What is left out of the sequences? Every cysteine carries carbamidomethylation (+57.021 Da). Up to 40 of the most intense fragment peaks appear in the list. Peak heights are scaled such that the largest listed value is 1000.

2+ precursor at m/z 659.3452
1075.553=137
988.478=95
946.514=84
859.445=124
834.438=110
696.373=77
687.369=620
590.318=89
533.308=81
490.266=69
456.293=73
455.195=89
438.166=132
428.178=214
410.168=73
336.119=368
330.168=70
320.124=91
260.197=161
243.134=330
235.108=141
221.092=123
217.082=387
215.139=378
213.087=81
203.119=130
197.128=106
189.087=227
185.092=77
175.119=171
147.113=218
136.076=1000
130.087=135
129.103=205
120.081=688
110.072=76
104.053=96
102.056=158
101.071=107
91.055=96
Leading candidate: IEESELEEVLK
Match probability: 0.90
Modified residues: none
Formula: C57H96N12O23
Calculated mass: 1316.6711 Da
Mass error: +3.6 ppm
Precursor neutral mass: 1316.676 Da
Residues whose order the peaks leave open: I1-E2, S4-V9
Peaks accounted for: 102.056: immonium E | 129.103: y1-H2O | 130.087: y1-NH3 | 147.113: y1 | 215.139: a2 | 243.134: b2 | 260.197: y2 | 946.514: y8 | 1075.553: y9

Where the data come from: Enzymatic digestion was performed using trypsin. Ions fragmented via HCD.